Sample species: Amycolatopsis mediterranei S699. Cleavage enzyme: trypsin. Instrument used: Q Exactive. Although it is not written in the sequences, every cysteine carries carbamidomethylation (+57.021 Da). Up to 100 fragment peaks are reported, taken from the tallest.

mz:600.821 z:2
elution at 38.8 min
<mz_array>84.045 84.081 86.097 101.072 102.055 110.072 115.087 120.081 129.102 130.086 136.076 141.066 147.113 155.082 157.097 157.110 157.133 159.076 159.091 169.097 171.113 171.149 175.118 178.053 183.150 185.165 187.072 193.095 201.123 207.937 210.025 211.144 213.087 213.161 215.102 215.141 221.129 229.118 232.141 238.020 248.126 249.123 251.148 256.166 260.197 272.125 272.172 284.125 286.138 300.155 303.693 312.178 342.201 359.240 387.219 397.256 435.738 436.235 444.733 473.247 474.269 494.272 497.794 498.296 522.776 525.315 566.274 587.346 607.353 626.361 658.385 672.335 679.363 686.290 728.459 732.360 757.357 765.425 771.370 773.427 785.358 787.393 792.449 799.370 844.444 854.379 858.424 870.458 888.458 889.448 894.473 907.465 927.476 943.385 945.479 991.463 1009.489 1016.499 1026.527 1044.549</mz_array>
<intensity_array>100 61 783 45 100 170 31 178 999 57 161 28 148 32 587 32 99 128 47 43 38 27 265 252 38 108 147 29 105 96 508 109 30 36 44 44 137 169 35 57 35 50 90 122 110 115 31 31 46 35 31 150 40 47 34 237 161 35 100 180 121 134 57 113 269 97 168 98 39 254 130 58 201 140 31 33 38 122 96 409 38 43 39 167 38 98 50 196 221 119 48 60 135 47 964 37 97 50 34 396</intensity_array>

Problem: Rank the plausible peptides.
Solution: {"GVVGDFTQHLK": "99%"}

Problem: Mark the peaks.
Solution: 84.05 imm. Q-NH3; 84.08 imm. K-NH3; 86.10 imm. L/I; 101.07 imm. Q; 110.07 imm. H; 120.08 imm. F; 129.10 a2; 130.09 y1-NH3; 147.11 y1; 157.10 b2; 221.13 internal FT-CO; 249.12 internal FT; 251.15 internal HL; 256.17 b3; 260.20 y2; 272.13 internal VGD; 387.22 y6^2; 397.26 y3; 444.73 y7^2; 473.25 y8^2; 522.78 y9^2; 525.32 y4; 626.36 y5; 773.43 y6; 888.46 y7; 927.48 y8-H2O; 945.48 y8; 1026.53 y9-H2O; 1044.55 y9
Likely co-fragmented peptide: RHNSALLDEGTLYVGR, 3+, precursor 600.98. Ions: 175.12 y1; 232.14 y2; 494.27 y4; 607.35 y5; 679.36 b6; 765.43 y7; 792.45 b7; 894.47 y8; 1009.49 y9